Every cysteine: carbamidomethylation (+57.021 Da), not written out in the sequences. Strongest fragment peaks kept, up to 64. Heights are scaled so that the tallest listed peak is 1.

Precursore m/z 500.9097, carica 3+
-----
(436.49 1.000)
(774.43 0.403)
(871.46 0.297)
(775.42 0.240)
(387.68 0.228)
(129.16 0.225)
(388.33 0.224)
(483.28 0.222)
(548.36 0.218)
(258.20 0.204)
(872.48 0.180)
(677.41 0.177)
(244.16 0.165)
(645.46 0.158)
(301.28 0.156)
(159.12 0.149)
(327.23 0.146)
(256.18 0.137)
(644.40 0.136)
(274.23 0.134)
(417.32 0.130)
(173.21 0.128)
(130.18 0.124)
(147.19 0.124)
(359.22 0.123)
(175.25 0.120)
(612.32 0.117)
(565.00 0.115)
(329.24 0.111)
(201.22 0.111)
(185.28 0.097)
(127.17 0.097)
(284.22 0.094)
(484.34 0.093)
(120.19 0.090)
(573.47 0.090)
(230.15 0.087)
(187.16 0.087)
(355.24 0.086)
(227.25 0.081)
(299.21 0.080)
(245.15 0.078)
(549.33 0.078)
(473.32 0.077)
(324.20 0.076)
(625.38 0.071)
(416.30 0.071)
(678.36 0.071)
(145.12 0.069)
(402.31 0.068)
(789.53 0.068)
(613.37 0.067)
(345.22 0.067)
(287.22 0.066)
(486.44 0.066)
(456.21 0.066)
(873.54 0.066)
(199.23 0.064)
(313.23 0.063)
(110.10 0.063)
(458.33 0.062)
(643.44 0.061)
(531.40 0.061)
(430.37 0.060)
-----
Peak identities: 145.12: a2, 159.12: imm W, 173.21: b2, 175.25: y1, 256.18: b3-H2O, 274.23: b3, 287.22: y2-NH3, 327.23: b4-H2O, 345.22: b4, 355.24: b7-H2O++, 387.68: y6++, 417.32: y3, 436.49: y7++, 548.36: y4, 549.33: y4 iso1, 612.32: b6-H2O, 677.41: y5, 678.36: y5 iso1, 774.43: y6, 775.42: y6 iso1, 871.46: y7, 872.48: y7 iso1
Ranking:
1) GDTAWVPPEMIER (prob. 99%)
Calculated mass: 1499.7079 Da
Precursor error: -0.4 ppm
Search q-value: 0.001

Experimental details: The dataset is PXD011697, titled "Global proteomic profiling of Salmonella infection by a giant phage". The sample: organism: Salmonella enterica serovar Typhimurium; material: cells; medium: M9CA medium with glucose. Digestion of the proteins employed trypsin. Instrument for these spectra: Orbitrap Fusion Lumos. The fragment scans are low resolution (about ±0.5 m/z).